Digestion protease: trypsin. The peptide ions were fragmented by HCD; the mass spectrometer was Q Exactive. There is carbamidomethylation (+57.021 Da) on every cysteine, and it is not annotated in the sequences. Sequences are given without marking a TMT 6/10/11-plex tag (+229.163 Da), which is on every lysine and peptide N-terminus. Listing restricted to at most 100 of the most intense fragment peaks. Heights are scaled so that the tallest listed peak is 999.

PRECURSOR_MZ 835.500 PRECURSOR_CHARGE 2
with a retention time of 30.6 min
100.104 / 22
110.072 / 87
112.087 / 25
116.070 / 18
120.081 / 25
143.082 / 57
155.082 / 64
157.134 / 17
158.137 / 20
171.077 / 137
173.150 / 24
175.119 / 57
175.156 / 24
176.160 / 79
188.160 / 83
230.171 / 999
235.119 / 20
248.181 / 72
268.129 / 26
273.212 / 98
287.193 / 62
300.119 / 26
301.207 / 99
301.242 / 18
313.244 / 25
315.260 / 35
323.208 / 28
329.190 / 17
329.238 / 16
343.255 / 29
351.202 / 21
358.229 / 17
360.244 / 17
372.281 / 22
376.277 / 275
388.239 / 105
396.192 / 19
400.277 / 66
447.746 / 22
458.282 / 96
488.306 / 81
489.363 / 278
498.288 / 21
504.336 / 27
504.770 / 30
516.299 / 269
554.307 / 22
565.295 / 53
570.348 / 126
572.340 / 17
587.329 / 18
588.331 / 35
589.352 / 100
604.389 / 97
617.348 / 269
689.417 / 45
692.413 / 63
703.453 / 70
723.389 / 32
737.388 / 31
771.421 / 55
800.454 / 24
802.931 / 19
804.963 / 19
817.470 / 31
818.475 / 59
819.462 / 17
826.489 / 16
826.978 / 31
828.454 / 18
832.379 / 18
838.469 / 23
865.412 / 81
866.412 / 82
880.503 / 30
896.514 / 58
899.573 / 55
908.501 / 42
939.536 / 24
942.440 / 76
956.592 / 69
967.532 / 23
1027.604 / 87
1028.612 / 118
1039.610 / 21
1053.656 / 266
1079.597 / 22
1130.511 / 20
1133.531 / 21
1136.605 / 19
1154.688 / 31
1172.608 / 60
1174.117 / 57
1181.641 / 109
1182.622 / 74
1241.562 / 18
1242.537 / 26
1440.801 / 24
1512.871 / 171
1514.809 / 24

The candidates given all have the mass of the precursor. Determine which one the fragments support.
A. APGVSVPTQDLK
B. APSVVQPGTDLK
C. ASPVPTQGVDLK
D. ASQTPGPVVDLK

D. Matched b and y ions stand at 5 for A, 5 for B, 8 for C and 15 for D.

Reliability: 99%
Annotated peaks:
whole tag	230.17
a1	273.21
b1	301.21
int. PGPV	351.20
a2	360.24
y1	376.28
b2	388.24
a3	488.31
y2	489.36
b3-H2O	498.29
b3	516.30
int. PGPVVD	565.30
a4	589.35
y3	604.39
b4	617.35
y4	703.45
b6	771.42
parent-H2O^2+	826.49
parent-NH3^2+	826.98
y6	899.57
y7	956.59
b8	967.53
y8	1053.66
y9	1154.69
b10	1181.64